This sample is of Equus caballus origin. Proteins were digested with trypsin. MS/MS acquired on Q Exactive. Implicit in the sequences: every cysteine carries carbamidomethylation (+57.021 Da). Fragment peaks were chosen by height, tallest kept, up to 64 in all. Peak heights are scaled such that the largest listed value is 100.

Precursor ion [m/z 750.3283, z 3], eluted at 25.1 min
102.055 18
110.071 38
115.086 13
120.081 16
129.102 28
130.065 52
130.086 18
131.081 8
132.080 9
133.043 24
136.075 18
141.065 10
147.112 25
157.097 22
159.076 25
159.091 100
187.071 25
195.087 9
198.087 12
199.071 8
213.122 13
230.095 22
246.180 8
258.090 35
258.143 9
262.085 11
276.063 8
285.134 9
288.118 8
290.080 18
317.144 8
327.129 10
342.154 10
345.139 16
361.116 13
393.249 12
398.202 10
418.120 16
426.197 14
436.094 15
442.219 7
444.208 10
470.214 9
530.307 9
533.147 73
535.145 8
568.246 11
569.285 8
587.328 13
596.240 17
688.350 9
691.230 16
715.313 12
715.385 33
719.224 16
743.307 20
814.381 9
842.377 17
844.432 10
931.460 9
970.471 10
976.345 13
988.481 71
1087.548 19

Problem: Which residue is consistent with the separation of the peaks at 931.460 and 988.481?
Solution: That is a gap of 57.021, so it matches glycine (G) (residue mass 57.021).

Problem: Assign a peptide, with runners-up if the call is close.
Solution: VGTGEPCCDWVGSEGAGHFVK
Posterior probability: 99%

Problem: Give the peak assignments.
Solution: 102.055: Imm-E, 110.071: Imm-H, 120.081: Imm-F, 129.102: a(2), 130.086: y(1)-NH3, 131.081: int GT-CO, 133.043: Imm-C(cam), 141.065: int GT-H2O, 147.112: y(1), 157.097: b(2), 159.076: int GT, 159.091: Imm-W, 187.071: int GE, 195.087: int GH, 230.095: int PC-CO, 246.180: y(2), 258.090: int PC, 258.143: b(3), 276.063: int CD, 285.134: int HF, 288.118: int TGE, 342.154: int GHF, 345.139: int GTGE, 393.249: y(3), 418.120: int PCC, 426.197: b(5)-H2O, 436.094: int CCD, 444.208: b(5), 530.307: y(4), 533.147: int PCCD, 587.328: y(5), 715.385: y(7), 719.224: int PCCDW, 844.432: y(8), 931.460: y(9), 970.471: y(10)-H2O, 976.345: b(9), 988.481: y(10), 1087.548: y(11)

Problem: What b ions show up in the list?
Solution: b2, b3, b5 and b9.

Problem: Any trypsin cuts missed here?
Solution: Missed sites: 0.